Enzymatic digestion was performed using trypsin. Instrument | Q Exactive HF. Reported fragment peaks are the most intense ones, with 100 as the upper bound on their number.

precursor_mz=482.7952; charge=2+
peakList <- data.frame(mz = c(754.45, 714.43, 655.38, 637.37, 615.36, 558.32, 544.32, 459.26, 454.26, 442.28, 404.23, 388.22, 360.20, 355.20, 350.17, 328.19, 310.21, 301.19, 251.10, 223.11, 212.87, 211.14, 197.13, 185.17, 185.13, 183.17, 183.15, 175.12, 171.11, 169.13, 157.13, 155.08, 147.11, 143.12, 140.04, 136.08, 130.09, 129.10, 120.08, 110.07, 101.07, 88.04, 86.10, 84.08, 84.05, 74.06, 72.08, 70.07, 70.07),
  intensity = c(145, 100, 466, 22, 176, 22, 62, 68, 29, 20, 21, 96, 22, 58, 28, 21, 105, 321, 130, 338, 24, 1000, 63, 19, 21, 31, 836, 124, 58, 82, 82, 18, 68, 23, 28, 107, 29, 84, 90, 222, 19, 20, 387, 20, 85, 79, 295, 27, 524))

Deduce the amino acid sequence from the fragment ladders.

Charge 2+ and m/z 482.7952 put the neutral mass of the precursor at 963.576 Da.

y series, reading in from the C-terminus, initial value water plus a proton (19.018):
y1 147.11: +128.09 = K
y3 301.19: +154.08 = a gap, perhaps G + P
y4 388.22: +87.03 = S
y5 459.26: +71.04 = A
y6 558.32: +99.06 = V
y7 655.38: +97.06 = P
y8 754.45: +99.07 = V
Delta mass, final y ion to intact peptide (MH+): 210.13 = a gap, perhaps L/I + P

b ladder (N-terminus first), start = proton (1.007):
b2 211.14: +210.13 = a gap, perhaps L/I + P
b3 310.21: +99.07 = V

Putting the steps together: <210.13>VPVAS<154.08>K. This is not a full sequence.

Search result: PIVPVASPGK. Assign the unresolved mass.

210.13: PI, 210.137 by calculation
154.08: PG, 154.074 by calculation
Its calculated mass is 963.575 Da, and the precursor gives 963.576.

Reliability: 99%
Assignments: y(1) (147.11), y(3) (301.19), y(4) (388.22), y(5) (459.26), y(6) (558.32), y(7) (655.38), y(7)^2+ (328.19), y(8) (754.45), b(2) (211.14), b(3) (310.21), y(1)-18 (129.10), y(1)-17 (130.09), y(7)-18 (637.37), a(2) (183.15), VA-28 internal (143.12), PG internal (155.08), VP-28 internal (169.13), VA internal (171.11), VP internal (197.13), immonium P (70.07), immonium V (72.08), immonium K-17 (84.08), immonium L/I (86.10)